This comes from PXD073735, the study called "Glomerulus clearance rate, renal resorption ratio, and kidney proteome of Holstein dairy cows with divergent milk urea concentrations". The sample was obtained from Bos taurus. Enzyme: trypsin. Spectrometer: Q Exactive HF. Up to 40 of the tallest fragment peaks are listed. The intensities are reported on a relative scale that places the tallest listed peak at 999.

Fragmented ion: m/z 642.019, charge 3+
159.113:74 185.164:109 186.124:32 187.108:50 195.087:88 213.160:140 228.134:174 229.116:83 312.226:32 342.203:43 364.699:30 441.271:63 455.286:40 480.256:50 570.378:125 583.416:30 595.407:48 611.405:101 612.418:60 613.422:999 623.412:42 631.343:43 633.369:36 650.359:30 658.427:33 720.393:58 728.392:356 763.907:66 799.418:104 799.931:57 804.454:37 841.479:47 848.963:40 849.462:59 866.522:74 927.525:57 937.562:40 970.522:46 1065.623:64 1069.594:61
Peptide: INVASC[Propionamide]SLGAAHASIVLAR
Confidence: confident
Modifications: propionamide on C6
Elemental formula: C82H142N26O25S
Intensity explained: 20%
Backbone bonds with an ion: 9 of 18
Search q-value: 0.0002
Species: Bos taurus
Precursor neutral mass: 1923.035 Da
Order not fixed by the main ion series: I1-N2, S7-L8, G9-A10, H12-A13, S14-R19
Fragment annotation: 658.427: y6 | 866.522: y8 | 937.562: y9 | 1065.623: y11 | 633.369: y13^2+ | 720.393: y14^2+ | 763.907: y15^2+ | 799.418: y16^2+ | 848.963: y17^2+ | 228.134: b2 | 849.462: y17^2+ M+1
Likely also present: IVVELPPSVNSK (2+, m/z 641.37): 213.160: b2 | 312.226: b3 | 441.271: b4 | 631.343: y6 | 728.392: y7 | 841.479: y8 | 970.522: y9 | 1069.594: y10